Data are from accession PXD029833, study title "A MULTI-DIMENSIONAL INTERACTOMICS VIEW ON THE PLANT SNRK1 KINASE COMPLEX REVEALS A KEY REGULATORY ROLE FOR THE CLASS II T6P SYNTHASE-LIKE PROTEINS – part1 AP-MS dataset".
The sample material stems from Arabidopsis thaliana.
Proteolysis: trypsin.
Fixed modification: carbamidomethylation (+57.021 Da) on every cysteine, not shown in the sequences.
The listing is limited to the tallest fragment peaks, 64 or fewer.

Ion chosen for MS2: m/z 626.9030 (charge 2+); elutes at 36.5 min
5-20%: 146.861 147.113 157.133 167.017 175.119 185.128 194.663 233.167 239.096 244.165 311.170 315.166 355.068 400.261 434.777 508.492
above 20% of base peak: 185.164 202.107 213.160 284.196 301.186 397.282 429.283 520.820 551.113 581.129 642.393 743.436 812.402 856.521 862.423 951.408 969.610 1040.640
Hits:
1) LVALITNVKPGK [99%]
Mods: none; Chemical formula: C58H105N15O15; Calculated mass: 1251.7915 Da; Precursor mass error: -0.0 ppm; Bond coverage: 8 of 11; Precursor neutral mass: 1251.791 Da; Stretches of unproven order: L1-V2, N7-V8, P10-G11
What each peak is:
| m/z | ion |
|---|---|
| 147.113 | y1+ |
| 157.133 | internal-AL-CO |
| 185.128 | internal-AL |
| 185.164 | a2+ |
| 213.160 | b2+ |
| 284.196 | b3+ |
| 301.186 | y3+ |
| 315.166 | internal-TNV |
| 397.282 | b4+ |
| 429.283 | y4+ |
| 520.820 | y10++ |
| 642.393 | y6+ |
| 743.436 | y7+ |
| 856.521 | y8+ |
| 969.610 | y9+ |
| 1040.640 | y10+ |